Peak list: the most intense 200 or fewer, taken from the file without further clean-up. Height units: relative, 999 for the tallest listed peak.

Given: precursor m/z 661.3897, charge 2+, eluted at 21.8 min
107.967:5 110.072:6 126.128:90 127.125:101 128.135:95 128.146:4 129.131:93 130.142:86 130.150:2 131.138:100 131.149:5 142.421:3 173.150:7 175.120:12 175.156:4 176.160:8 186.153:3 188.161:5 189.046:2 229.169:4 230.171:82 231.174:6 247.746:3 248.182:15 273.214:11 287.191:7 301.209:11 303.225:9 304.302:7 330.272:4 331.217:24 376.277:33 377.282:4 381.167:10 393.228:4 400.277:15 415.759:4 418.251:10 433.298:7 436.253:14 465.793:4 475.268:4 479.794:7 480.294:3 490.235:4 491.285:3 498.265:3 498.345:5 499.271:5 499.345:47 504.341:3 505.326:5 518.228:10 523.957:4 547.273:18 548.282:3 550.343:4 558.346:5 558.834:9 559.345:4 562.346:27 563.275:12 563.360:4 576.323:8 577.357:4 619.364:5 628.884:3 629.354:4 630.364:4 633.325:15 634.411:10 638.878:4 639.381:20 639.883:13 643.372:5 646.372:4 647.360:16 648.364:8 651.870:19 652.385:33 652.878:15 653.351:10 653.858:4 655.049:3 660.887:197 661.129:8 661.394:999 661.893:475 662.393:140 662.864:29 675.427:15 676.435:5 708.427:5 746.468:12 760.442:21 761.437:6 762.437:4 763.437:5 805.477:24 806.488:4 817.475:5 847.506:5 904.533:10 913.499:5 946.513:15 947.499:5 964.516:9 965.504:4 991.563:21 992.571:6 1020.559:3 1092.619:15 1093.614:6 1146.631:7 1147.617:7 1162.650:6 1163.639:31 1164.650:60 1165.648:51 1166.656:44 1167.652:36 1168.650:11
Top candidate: [+229.1629]-TSGTALGEK[+229.1629]
Estimated probability: 0.99
Competing matches: -
Error: -0.5 ppm; Cleavages seen: 8 of 8; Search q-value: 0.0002; Protein match: Elongin-A (Eloa, Q63187); Protein's organism: Rattus norvegicus; Measured neutral mass: 1320.765 Da
Explained peaks: y1 = 376.277 | y2 = 505.326 | y3 = 562.346 | y4 = 675.427 | y5 = 746.468 | y6 = 847.506 | y7 = 904.533 | y8 = 991.563 | b1 = 331.217 | b2 = 418.251 | b3 = 475.268 | b4 = 576.323 | b5 = 647.360 | b6 = 760.442 | b7 = 817.475 | b8 = 946.513 | b5-H2O = 629.354 | a1 = 303.225 | a5 = 619.364 | prec-H2O 2+ = 652.385 | prec 2+ = 661.394 | cleaved tag = 230.171 | tag reporter = 126.128 | tag reporter = 127.125 | tag reporter = 128.135 | tag reporter = 129.131 | tag reporter = 130.142 | tag reporter = 131.138 | tag reporter = 131.149 | cleaved tag 13C = 231.174 | y1 13C = 377.282 | b5 13C = 648.364 | prec 2+ 13C = 661.893 | prec 2+ 13C2 = 662.393 | y4 13C = 676.435 | y8 13C = 992.571

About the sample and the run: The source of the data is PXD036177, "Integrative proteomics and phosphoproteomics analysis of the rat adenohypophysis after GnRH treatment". The sample derives from Rattus norvegicus. Recorded for this sample: material: adenohypophysis; multiplexed conditions: negative control and GnRH (gonadorelin) treated. Digestion protease: trypsin. Spectra were recorded on Q Exactive HF using HCD fragmentation.